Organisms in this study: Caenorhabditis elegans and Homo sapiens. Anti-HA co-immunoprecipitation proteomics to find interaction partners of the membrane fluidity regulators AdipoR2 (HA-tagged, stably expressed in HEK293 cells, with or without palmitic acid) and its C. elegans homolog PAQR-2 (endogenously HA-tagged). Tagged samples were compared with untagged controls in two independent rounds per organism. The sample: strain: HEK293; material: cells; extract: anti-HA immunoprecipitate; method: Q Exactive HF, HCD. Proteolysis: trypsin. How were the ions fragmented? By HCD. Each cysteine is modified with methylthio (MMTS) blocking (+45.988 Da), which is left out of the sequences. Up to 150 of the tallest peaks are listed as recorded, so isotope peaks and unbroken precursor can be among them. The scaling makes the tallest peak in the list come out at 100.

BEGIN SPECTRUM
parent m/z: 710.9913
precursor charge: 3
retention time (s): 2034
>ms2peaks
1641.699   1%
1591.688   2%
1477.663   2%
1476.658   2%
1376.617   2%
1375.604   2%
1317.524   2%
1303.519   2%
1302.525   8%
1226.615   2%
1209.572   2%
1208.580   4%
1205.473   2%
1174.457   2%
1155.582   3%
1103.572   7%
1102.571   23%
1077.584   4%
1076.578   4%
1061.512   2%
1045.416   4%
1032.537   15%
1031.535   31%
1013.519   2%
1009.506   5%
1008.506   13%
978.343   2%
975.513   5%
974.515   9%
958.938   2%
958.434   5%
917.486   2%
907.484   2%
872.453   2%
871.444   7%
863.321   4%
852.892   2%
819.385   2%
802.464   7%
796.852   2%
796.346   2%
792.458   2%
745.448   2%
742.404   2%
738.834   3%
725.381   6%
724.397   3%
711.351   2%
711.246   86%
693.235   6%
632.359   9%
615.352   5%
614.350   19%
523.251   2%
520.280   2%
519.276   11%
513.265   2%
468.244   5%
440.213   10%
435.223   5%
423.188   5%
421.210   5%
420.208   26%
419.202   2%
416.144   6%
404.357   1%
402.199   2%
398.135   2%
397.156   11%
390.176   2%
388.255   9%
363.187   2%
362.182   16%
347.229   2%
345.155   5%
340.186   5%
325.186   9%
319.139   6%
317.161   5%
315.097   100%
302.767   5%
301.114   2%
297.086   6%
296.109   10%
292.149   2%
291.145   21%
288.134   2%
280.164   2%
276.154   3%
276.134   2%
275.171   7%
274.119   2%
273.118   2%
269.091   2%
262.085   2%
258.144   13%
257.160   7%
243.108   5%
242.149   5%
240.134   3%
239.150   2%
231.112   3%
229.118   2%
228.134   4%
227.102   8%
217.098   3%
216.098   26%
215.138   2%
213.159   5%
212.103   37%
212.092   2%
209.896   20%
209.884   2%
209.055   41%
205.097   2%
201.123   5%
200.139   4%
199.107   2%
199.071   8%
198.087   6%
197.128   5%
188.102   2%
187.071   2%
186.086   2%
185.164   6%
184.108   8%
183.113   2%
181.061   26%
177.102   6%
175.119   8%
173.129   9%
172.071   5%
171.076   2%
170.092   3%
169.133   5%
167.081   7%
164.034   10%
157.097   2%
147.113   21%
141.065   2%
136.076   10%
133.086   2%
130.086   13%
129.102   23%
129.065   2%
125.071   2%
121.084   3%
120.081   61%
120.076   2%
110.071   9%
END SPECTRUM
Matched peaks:
* 147.113 = y1 +K
* 275.171 = y2 +Q
* 388.255 = y3 +L
* 614.350 = y5 +PE
* 742.404 = y6 +Q
* 871.444 = y7 +E
* 1008.506 = y8 +H
* 1155.582 = y9 +F
* 1226.615 = y10 +A
* 1375.604 = y11 +C
* 1476.658 = y12 +T
* 738.834 = y12^2+
* 1591.688 = y13 +D
* 796.346 = y13^2+
* 852.892 = y14^2+ +L
* 958.434 = y16^2+ +PN
* 216.098 = b2 +SQ
* 129.102 = y1-H2O
* 130.086 = y1-NH3
* 257.160 = y2-H2O
* 258.144 = y2-NH3
* 724.397 = y6-H2O
* 725.381 = y6-NH3
* 198.087 = b2-H2O
* 199.071 = b2-NH3
* 523.251 = b5-NH3
* 188.102 = a2
* 325.186 = int PNL
* 340.186 = int PEL
* 440.213 = int PNLD
* 468.244 = int QPEL
* 110.071 = immonium H
* 120.081 = immonium F
* 121.084 = immonium F isotope
* 615.352 = y5 isotope
* 796.852 = y13^2+ isotope
* 872.453 = y7 isotope
* 958.938 = y16^2+ isotope
* 1009.506 = y8 isotope
* 1376.617 = y11 isotope
* 1477.663 = y12 isotope
Possible sequences:
1. SQPNLDTCAFHEQPELQK (confident, 99%)
Mods: only the fixed ones | Molecular formula: C90H139N25O31S2 | Precursor error: +0.5 ppm | Matched intensity: 29% | Bonds covered: 14 of 17 | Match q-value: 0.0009 | Observed mass: 2129.952 Da | Order not fixed by the main ion series: S1-Q2, P3-N4, P14-E15